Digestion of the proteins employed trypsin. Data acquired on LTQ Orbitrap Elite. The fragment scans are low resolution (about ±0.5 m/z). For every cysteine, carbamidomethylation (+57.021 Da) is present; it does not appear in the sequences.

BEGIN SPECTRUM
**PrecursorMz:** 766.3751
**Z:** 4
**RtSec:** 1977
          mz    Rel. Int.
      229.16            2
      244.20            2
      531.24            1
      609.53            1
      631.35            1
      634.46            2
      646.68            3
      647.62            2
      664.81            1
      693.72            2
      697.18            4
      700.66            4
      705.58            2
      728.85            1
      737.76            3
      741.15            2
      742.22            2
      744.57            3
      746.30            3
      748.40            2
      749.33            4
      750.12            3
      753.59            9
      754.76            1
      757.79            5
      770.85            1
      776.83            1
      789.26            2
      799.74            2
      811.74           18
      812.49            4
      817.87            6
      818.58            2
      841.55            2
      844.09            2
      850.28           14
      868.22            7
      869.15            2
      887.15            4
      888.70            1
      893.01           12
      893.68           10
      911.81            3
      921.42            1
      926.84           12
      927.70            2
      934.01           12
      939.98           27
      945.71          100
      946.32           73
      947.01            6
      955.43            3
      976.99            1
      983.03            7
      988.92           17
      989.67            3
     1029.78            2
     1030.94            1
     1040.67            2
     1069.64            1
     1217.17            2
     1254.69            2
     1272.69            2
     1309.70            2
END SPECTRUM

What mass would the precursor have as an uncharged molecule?
3061.471 Da, the result of (m/z minus 1.00728) times 4.

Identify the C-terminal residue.
The residue is lysine (K).

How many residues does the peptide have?
Residues: 30.

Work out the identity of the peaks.
753.59: y14++, 868.22: y17++ +TGA, 746.30: y22+++, 811.74: y24+++ +PV, 893.01: y26+++ +ED, 926.84: y27+++ +T, 945.71: y28+++ +G, 988.92: y29+++ +E, 229.16: b2 +VE, 946.32: y19-H2O++ or y19-NH3++

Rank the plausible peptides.
VEGTEDPVRGNSSTGALTCGSVLHTYGVAK (firm, 99%)

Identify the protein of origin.
SAM-dependent MTase RsmB/NOP-type domain-containing protein (Tb05.3C6.540, Q582C3), residues 591 to 620.